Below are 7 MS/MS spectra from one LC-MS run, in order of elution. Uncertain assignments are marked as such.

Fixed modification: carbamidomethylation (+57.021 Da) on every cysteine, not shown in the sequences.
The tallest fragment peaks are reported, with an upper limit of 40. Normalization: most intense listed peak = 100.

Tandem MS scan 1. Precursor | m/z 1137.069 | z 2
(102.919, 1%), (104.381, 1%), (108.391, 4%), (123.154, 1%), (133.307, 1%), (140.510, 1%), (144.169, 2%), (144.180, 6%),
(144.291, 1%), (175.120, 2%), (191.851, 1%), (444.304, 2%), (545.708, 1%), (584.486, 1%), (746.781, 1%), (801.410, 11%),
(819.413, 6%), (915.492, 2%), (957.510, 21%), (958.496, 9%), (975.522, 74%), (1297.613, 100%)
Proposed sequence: no confident match

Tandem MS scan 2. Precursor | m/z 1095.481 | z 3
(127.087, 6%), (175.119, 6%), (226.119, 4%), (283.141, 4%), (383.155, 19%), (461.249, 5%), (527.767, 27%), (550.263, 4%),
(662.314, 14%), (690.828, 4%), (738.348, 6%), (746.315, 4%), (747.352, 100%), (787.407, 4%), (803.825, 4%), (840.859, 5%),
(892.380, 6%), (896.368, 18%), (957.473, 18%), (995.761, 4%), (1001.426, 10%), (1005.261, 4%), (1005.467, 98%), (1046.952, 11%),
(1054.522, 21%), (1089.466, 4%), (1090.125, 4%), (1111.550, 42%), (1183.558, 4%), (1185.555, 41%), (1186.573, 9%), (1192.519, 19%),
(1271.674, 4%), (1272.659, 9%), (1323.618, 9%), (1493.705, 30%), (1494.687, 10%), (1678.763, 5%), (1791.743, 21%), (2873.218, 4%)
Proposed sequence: GPAGPP(ox)GGP(ox)GDKGDP(ox)GEDGQP(ox)GPDGPP(ox)GPAGTTGQR
ID confidence: very low
Marked peaks: 127.087 (a2); 175.119 (y1); 226.119 (b3); 283.141 (b4); 383.155 (int P(ox)GPD); 461.249 (y4); 527.767 (y11^2); 550.263 (b7); 662.314 (y14^2); 690.828 (y15^2); 738.348 (y16-18^2); 746.315 (b17^2); 747.352 (y16^2); 787.407 (y8); 803.825 (b18^2); 892.380 (b11); 896.368 (b20^2); 957.473 (y10); 1046.952 (y22^2); 1054.522 (y11); 1089.466 (precursor-18^3); 1111.550 (y12); 1192.519 (b14); 1323.618 (y14); 1493.705 (y16); 1678.763 (y18); 1791.743 (b20)

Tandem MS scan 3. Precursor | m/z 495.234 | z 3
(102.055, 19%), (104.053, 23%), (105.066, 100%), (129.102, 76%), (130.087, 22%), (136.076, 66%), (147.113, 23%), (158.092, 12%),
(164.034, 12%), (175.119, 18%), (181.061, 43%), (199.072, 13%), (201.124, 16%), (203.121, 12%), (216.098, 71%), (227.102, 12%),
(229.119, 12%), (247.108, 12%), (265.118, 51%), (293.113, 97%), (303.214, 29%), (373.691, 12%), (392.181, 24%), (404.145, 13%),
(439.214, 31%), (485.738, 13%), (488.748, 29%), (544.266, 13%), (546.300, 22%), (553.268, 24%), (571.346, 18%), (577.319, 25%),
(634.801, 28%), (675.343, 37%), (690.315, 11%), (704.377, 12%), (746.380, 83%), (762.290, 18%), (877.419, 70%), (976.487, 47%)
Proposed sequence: SQYEVMAEQN(deam)RK
ID confidence: high
PTMs: deamidation on N10; Molecular formula: C61H98N18O23S; Explained intensity: 75%; Species: Homo sapiens
Marked peaks: 102.055 (immonium E); 104.053 (immonium M); 129.102 (y1-18); 130.087 (y1-17); 136.076 (immonium Y); 147.113 (y1); 199.072 (b2-17); 201.124 (int EV-28); 216.098 (b2); 229.119 (int EV); 265.118 (int YE-28); 293.113 (int YE); 303.214 (y2); 373.691 (y6^2); 392.181 (int YEV); 439.214 (y7^2); 488.748 (y8^2); 544.266 (y9-18^2); 546.300 (y4); 553.268 (y9^2); 634.801 (y10^2); 675.343 (y5); 690.315 (y11-17^2); 746.380 (y6); 877.419 (y7); 976.487 (y8)

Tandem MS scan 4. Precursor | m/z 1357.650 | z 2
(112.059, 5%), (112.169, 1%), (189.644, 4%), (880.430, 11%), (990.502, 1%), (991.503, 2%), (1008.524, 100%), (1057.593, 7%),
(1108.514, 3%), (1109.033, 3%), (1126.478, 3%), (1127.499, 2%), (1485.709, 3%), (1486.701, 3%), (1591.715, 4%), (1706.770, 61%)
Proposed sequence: GDKGDP(ox)GVGERGP(ox)P(ox)GPQGPPGPPGPSFR
ID confidence: very low
Not ruled out: GDKGDP(ox)GVGERGPP(ox)GP(ox)QGPPGPPGPSFR [very low]
Marked peaks (first sequence): 990.502 (y10-18); 991.503 (y10-17); 1008.524 (y10); 1706.770 (b18)

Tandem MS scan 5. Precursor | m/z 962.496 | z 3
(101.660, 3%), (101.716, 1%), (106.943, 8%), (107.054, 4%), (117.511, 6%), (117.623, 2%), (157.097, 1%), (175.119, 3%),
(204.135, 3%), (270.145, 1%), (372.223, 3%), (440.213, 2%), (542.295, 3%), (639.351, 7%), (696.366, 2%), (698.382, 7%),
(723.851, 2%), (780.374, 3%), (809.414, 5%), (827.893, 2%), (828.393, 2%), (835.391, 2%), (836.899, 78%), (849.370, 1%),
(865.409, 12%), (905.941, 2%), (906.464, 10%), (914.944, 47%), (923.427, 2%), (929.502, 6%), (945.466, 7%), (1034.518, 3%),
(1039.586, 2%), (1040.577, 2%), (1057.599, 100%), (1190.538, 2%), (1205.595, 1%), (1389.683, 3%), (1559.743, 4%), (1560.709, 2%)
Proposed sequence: no confident match

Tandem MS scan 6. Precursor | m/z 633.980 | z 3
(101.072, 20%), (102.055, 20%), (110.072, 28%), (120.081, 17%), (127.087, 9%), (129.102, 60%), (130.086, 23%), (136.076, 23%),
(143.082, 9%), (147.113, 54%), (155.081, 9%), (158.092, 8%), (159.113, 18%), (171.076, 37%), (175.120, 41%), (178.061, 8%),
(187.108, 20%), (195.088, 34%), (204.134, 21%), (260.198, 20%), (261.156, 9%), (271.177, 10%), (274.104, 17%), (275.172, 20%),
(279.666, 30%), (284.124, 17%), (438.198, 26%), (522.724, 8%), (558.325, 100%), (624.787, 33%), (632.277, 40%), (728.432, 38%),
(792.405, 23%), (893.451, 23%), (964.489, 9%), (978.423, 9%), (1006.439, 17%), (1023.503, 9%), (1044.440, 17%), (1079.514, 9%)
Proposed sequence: GHP(ox)GPP(ox)GP(ox)P(ox)GEQGLP(ox)GLAGK
ID confidence: very low
Marked peaks: 101.072 (immonium Q); 102.055 (immonium E); 110.072 (immonium H); 127.087 (int GP-28); 129.102 (y1-18); 130.086 (y1-17); 143.082 (int P(ox)G-28); 147.113 (y1); 155.081 (int GP); 171.076 (int P(ox)G); 187.108 (y2-17); 195.088 (b2); 204.134 (y2); 275.172 (y3); 279.666 (y6^2); 284.124 (int P(ox)GP(ox)); 438.198 (int P(ox)GPP(ox)G); 522.724 (b11^2); 558.325 (y6); 632.277 (b7); 728.432 (y8); 1044.440 (b11)

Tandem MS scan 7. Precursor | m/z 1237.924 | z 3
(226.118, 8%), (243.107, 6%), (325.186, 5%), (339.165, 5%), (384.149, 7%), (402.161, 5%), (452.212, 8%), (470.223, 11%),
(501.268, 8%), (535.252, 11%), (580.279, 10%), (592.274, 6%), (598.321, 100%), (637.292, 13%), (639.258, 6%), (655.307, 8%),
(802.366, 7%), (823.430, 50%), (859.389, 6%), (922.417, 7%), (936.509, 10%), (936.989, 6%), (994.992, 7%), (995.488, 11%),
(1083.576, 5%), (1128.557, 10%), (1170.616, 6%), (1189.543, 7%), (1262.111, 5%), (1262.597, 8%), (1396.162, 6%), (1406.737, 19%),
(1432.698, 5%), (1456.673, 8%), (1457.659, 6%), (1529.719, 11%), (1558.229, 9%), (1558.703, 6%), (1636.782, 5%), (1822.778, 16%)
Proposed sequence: TGDAGPVGPP(ox)GPP(ox)GPP(ox)GPP(ox)GPPSAGFDFSFLPQPPQEK
ID confidence: very low
Marked peaks: 226.118 (int PQ); 325.186 (int AGPV); 339.165 (int GPPS); 384.149 (b5-18); 402.161 (b5); 452.212 (int PPQE); 501.268 (y4); 535.252 (int PP(ox)GPP(ox)G); 580.279 (b7-18); 598.321 (y5); 637.292 (b8-18); 655.307 (b8); 823.430 (y7); 922.417 (b11); 936.509 (y8); 994.992 (y18^2); 995.488 (y18^2 13C); 1083.576 (y9); 1128.557 (y21^2); 1170.616 (y10); 1189.543 (b14); 1262.111 (y24^2); 1432.698 (y12); 1456.673 (b17); 1636.782 (y14)

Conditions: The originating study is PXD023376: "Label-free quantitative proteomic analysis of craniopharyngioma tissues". Organism: Homo sapiens. Sample conditions: material: tumor tissue; clinical group: papillary craniopharyngioma. The proteins had been digested by trypsin. Instrument: Q Exactive Plus; fragmentation: HCD.